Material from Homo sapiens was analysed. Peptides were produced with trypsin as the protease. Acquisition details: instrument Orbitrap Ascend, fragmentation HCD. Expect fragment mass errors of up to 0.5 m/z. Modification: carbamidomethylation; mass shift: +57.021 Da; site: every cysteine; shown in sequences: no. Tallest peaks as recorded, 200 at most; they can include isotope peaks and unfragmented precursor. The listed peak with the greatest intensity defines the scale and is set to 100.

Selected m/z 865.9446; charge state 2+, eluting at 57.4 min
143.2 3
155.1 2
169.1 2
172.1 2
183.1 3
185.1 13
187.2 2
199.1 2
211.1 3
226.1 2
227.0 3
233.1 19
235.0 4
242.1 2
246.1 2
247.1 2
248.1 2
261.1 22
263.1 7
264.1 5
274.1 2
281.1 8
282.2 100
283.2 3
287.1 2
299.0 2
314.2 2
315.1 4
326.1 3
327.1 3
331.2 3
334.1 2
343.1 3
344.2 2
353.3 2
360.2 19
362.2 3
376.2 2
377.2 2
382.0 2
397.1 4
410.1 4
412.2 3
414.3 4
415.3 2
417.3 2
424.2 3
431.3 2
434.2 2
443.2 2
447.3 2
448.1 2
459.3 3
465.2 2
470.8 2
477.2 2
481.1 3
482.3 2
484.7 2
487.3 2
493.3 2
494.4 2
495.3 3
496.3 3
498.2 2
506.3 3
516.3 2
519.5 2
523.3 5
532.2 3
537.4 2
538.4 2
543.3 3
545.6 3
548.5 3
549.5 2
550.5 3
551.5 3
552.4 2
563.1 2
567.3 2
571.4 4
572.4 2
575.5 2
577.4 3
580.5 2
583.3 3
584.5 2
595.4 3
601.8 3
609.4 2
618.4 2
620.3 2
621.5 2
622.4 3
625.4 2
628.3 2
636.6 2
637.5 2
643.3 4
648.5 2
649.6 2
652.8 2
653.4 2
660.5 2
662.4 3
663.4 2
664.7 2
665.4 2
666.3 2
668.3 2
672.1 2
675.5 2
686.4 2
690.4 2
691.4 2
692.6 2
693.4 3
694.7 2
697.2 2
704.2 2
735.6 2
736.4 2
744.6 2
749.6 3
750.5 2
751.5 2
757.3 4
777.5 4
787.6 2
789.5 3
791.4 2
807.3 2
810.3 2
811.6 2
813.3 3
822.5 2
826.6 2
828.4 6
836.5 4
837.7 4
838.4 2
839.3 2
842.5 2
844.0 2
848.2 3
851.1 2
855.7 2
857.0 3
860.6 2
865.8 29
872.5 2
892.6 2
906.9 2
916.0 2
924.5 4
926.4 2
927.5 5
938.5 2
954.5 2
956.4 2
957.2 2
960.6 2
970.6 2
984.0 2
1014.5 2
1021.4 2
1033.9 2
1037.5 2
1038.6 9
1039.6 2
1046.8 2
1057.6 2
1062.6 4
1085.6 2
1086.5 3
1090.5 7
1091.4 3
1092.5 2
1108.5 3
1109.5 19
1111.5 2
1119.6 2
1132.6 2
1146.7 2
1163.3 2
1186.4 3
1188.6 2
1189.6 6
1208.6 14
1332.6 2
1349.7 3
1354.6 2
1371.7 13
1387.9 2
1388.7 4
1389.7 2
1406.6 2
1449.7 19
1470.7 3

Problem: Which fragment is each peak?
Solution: 185.1 is y1 +R[+10.0083]; 282.2 is y2 +P; 662.4 is y5 +EK[+8.0142]D; 777.5 is y6 +D; 924.5 is y7 +F; 1038.6 is y8 +N; 1109.5 is y9 +A; 1208.6 is y10 +V; 1371.7 is y11 +Y; 1470.7 is y12 +V; 261.1 is b2 +FL; 360.2 is b3 +V; 523.3 is b4 +Y; 622.4 is b5 +V; 693.4 is b6 +A; 954.5 is b8 +NF; 1449.7 is b12; 516.3 is y4-NH3; 1354.6 is y11-NH3; 789.5 is b7-H2O; 233.1 is a2; 495.3 is a4; 665.4 is a6; 1039.6 is y8 isotope

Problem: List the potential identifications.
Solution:
1. FLVYVANFDEK[+8.0142]DPR[+10.0083]: 99%

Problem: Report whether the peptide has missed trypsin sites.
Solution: Missed sites: 0.

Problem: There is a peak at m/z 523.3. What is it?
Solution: m/z 523.3 is labelled b4, which refers to the first 4 residues (FLVY), charge 1+.

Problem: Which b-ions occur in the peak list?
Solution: b2, b3, b4, b5, b6, b8 and b12.

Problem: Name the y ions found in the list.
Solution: y1, y2, y5, y6, y7, y8, y9, y10, y11 and y12.